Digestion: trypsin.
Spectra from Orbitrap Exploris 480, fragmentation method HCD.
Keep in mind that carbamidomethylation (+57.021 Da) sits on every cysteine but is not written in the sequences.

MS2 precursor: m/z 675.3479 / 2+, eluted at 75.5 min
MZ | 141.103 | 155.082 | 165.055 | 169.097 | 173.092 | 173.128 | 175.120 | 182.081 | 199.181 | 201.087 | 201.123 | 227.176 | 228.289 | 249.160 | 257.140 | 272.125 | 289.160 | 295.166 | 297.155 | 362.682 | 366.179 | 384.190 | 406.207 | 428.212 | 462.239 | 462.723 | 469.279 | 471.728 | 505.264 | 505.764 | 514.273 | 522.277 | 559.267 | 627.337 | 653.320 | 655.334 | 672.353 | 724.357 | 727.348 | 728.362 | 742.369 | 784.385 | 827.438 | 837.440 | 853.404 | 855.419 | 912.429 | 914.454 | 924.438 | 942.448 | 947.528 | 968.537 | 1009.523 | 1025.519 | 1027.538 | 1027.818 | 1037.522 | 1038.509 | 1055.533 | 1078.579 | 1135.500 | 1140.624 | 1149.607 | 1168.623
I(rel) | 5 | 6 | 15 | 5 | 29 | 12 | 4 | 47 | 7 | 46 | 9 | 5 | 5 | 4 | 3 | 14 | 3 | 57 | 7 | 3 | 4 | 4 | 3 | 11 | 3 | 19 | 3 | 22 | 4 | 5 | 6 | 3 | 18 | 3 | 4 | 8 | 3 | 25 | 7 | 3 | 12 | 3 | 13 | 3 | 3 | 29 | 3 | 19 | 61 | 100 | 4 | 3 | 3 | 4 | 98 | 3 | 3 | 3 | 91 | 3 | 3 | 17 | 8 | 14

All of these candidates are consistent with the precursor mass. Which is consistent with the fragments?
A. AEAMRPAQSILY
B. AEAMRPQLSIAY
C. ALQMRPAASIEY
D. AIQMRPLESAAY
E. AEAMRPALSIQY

A, peptide AEAMRPAQSILY. Matches among the b and y ions: 14 for A, 9 for B, 4 for C, 4 for D and 9 for E.

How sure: near certain
Fragment matches:
mz,ion
141.103,int PA-CO
169.097,int PA
173.092,a2
173.128,int SI-CO
182.081,y1
199.181,int IL-CO
201.087,b2
201.123,int SI
227.176,int IL
272.125,b3
295.166,y2
297.155,int PAQ
384.190,int PAQS
428.212,b8++
462.723,b9-H2O++
471.728,b9++
559.267,b5
855.419,b8
914.454,a9
924.438,b9-H2O
942.448,b9
947.528,y8
1027.538,a10
1037.522,b10-H2O
1038.509,b10-NH3
1055.533,b10
1078.579,y9
1140.624,a11
1149.607,y10
1168.623,b11